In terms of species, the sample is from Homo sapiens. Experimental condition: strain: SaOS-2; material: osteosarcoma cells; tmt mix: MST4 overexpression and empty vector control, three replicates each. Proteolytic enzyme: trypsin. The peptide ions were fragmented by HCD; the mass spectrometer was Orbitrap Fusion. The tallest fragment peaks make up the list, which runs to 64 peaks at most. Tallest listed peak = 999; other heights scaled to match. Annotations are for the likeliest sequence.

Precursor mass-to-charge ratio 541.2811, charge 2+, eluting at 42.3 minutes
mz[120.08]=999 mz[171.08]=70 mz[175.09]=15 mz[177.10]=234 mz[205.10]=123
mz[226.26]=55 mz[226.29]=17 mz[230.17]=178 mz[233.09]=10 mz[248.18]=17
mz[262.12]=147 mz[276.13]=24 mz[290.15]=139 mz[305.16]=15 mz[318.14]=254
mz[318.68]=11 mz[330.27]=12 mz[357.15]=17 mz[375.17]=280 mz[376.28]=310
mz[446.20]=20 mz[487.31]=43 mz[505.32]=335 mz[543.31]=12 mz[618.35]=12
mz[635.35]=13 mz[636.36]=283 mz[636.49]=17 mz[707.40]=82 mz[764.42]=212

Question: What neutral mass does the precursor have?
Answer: In daltons, 1080.548, from (m/z − 1.00728) × 2.

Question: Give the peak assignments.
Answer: 120.08 [imm. F], 171.08 [b2], 177.10 [internal GF-CO], 205.10 [internal GF], 230.17 [cleaved tag], 262.12 [internal GFG], 276.13 [internal FGA], 290.15 [a3], 318.14 [b3], 357.15 [b4-H2O], 375.17 [b4], 376.28 [y1], 446.20 [b5], 487.31 [y2-H2O], 505.32 [y2], 618.35 [y3-H2O], 636.36 [y3], 707.40 [y4], 764.42 [y5]

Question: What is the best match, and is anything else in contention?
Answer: (+42.01)-AGFGAMEK(+229.16)
Confidence in the match: secure

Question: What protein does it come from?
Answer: Histone acetyltransferase type B catalytic subunit (HAT1, O14929), residues 2 to 9.

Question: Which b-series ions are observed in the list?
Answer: b2, b3, b4 and b5.